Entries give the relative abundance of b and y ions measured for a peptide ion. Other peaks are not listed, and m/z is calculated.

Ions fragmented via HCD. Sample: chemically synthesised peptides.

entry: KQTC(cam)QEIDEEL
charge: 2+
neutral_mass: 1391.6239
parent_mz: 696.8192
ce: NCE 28
masses: [132.102, 257.161, 261.145, 323.652, 358.208, 388.174, 390.187, 444.716, 502.229, 505.214, 518.239, 566.751, 618.298, 631.272, 646.298, 775.340, 875.399, 888.424, 1003.451, 1132.494, 1261.536]
heights: [34, 8, 22, 2, 14, 12, 5, 6, 26, 8, 11, 23, 5, 13, 19, 52, 3, 100, 61, 71, 24]
label: ["y1", "b2", "y2", "b5^2", "b3", "b6^2", "y3", "b7^2", "b8^2", "y4", "b4", "b9^2", "y5", "b10^2", "b5", "b6", "y7", "b7", "b8", "b9", "b10"]

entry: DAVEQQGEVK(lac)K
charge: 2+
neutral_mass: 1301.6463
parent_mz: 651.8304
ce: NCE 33
masses: [147.113, 187.071, 286.140, 347.229, 415.182, 446.297, 509.264, 575.340, 632.361, 671.299, 760.420, 857.364, 888.479, 1017.521, 1116.589]
heights: [43, 100, 53, 67, 13, 44, 6, 12, 77, 9, 43, 5, 34, 91, 14]
label: ["y1", "b2", "b3", "y2", "b4", "y3", "y8^2", "y4", "y5", "b6", "y6", "b8", "y7", "y8", "y9"]

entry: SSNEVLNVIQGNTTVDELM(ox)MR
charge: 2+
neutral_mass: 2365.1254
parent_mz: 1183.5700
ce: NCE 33
masses: [175.119, 289.114, 306.159, 418.157, 453.195, 517.225, 566.279, 630.309, 695.321, 744.352, 810.348, 843.421, 1282.577, 1410.635, 1523.719]
heights: [72, 22, 24, 91, 23, 43, 20, 23, 36, 23, 27, 44, 100, 58, 60]
label: ["y1", "b3", "y2", "b4", "y3", "b5", "y4", "b6", "y5", "b7", "y6", "b8", "y11", "y12", "y13"]

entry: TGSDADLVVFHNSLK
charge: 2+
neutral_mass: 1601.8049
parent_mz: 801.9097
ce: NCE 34
masses: [147.113, 159.076, 246.108, 260.197, 347.229, 361.135, 432.173, 461.272, 547.199, 598.331, 660.284, 745.399, 759.352, 844.468, 943.536, 1056.620, 1171.647, 1242.684, 1357.711]
heights: [28, 31, 12, 10, 12, 32, 14, 28, 36, 55, 18, 83, 8, 100, 73, 41, 57, 18, 11]
label: ["y1", "b2", "b3", "y2", "y3", "b4", "b5", "y4", "b6", "y5", "b7", "y6", "b8", "y7", "y8", "y9", "y10", "y11", "y12"]

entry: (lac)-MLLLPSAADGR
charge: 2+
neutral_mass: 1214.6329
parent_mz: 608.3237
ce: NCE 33
masses: [175.119, 204.069, 232.140, 245.124, 317.153, 337.167, 347.167, 393.709, 418.204, 430.237, 489.242, 576.274, 673.326, 786.410, 899.495, 1012.579]
heights: [7, 7, 17, 1, 77, 6, 1, 1, 1, 21, 2, 5, 100, 19, 8, 1]
label: ["y1", "b1", "y2", "y5^2", "b2", "y7^2", "y3", "y8^2", "y4", "b3", "y5", "y6", "y7", "y8", "y9", "y10"]

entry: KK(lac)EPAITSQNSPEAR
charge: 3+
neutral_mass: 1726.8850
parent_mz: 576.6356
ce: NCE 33
masses: [175.119, 188.103, 236.629, 246.156, 278.160, 280.145, 313.679, 329.218, 337.167, 370.221, 375.199, 401.196, 420.745, 444.712, 458.261, 472.251, 559.283, 626.351, 628.828, 673.326, 739.435, 801.385, 840.483, 888.417, 927.515, 989.465, 1055.573, 1102.549]
heights: [24, 3, 11, 32, 6, 3, 4, 8, 1, 3, 8, 2, 14, 2, 28, 63, 52, 95, 2, 100, 69, 37, 18, 44, 7, 31, 3, 2]
label: ["y1", "y3^2", "y4^2", "y2", "b4^2", "y5^2", "b5^2", "b2", "y6^2", "b6^2", "y3", "y7^2", "b7^2", "y8^2", "b3", "y4", "y5", "b5", "b11^2", "y6", "b6", "y7", "b7", "y8", "b8", "y9", "b9", "y10"]

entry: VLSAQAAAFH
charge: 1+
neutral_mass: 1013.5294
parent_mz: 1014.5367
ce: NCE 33
masses: [156.077, 213.160, 300.192, 303.145, 371.229, 374.182, 445.219, 499.287, 516.257, 570.325, 641.362, 644.315, 712.399, 715.352, 802.384, 859.467, 915.468]
heights: [100, 15, 13, 56, 10, 43, 37, 11, 24, 18, 19, 6, 9, 6, 7, 3, 2]
label: ["y1", "b2", "b3", "y2", "b4", "y3", "y4", "b5", "y5", "b6", "b7", "y6", "b8", "y7", "y8", "b9", "y9"]